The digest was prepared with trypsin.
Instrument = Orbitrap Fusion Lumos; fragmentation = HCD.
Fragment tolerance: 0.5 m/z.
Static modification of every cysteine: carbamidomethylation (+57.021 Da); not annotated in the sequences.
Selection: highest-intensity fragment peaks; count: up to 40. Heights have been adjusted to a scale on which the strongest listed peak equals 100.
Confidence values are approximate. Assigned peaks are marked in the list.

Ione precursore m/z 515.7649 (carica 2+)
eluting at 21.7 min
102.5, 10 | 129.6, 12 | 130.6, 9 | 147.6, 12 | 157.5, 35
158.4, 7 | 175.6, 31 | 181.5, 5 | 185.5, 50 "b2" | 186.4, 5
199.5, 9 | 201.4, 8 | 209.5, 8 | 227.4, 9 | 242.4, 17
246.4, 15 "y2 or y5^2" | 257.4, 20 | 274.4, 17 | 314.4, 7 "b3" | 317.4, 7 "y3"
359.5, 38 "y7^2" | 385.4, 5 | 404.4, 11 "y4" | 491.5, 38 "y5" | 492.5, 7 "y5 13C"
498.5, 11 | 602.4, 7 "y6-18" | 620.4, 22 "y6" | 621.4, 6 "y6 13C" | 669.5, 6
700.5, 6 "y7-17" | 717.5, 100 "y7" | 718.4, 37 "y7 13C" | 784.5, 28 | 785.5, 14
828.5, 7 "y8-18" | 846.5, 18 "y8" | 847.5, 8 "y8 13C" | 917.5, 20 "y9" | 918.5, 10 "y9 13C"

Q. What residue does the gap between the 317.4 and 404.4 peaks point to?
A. A difference of 87.0 is observed; it matches serine (S), residue mass 87.0.

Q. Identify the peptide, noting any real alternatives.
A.
  IAEPESSAAR [0.99]

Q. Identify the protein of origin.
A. DUF423 domain-containing protein (Tb11.02.5480, Q384Q7), residues 65 to 74 (other genes whose proteins hold it: 1).